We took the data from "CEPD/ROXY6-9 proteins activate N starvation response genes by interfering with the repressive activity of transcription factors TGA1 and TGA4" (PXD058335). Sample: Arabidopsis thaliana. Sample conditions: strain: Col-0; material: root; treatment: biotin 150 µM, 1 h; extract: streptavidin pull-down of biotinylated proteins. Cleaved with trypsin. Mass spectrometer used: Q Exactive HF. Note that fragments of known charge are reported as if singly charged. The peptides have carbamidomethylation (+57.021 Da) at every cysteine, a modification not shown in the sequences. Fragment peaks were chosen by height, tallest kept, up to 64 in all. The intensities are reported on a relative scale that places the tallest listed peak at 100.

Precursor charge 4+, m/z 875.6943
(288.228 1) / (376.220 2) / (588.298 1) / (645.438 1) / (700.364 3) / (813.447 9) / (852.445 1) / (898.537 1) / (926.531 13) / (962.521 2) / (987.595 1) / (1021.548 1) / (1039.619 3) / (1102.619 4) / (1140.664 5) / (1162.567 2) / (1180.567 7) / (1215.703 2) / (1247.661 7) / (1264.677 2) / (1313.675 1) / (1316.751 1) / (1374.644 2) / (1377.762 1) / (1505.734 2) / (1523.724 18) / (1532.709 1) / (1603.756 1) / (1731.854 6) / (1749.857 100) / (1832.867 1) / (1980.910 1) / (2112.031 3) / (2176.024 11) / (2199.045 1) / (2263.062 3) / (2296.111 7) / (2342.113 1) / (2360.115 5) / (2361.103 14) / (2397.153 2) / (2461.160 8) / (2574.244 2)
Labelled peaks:
962.521,y7
1313.675,y10
1832.867,y14
2176.024,y17
2263.062,y18
2360.115,y19
1180.567,y19²⁺
2461.160,y20
2574.244,y21
700.364,b6
813.447,b7
926.531,b8
1039.619,b9
1140.664,b10
2112.031,y17-CH4SO
2296.111,y19-CH4SO
2342.113,y19-H2O
2397.153,y20-CH4SO
898.537,a8
Best match: LRDLSDIIITPSPVM(+15.99)FQEDHDVWNVQLFR
Confidence in the match: good, 90%
Molecular formula: C158H243N41O47S
Calculated monoisotopic mass: 3498.7606 Da
Share of listed intensity explained: 33%
Bonds covered: 10 of 28
Neutral mass: 3498.748 Da
Order not fixed by the main ion series: L1-D6, P13-M15, F16-D19, H20-V22, W23-R29